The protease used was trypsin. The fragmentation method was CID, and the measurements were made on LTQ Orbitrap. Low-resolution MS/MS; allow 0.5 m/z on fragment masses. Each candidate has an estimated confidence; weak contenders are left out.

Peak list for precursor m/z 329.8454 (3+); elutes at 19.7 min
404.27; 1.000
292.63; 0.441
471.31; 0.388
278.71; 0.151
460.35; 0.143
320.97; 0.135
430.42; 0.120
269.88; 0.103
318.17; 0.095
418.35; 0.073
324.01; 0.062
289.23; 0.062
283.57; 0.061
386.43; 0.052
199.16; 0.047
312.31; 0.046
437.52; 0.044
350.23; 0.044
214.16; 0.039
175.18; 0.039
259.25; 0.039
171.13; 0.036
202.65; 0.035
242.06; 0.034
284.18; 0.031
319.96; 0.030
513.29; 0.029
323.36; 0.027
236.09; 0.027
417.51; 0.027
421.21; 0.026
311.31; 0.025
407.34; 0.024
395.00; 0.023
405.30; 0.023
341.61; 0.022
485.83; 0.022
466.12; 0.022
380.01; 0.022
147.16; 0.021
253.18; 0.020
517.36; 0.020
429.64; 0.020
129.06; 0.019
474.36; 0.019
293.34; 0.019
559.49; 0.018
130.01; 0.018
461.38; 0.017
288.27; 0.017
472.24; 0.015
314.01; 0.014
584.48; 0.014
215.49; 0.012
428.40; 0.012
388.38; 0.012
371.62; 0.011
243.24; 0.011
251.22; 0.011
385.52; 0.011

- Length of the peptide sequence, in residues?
  The peptide is 8 residues long.

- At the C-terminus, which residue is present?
  R, that is, arginine.

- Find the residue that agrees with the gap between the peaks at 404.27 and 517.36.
  The gap equals 113.09 and corresponds to leucine or isoleucine (L/I), which has a residue mass of 113.08.

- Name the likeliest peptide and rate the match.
  KVNELDNR
Chance of being right: 98%

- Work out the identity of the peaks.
  - y1, 175.18
- y2, 289.23
- b5^2+, 292.63
- y3, 404.27
- y3 isotope, 405.30
- y7^2+, 430.42
- b4, 471.31
- b4 isotope, 472.24
- y4, 517.36

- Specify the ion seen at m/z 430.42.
  m/z: 430.42 | Ion: y7^2+ | Description: the last 7 residues (VNELDNR), charge 2+

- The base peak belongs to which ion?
  m/z 404.27 is identified as y3, representing the last 3 residues (DNR), charge 1+.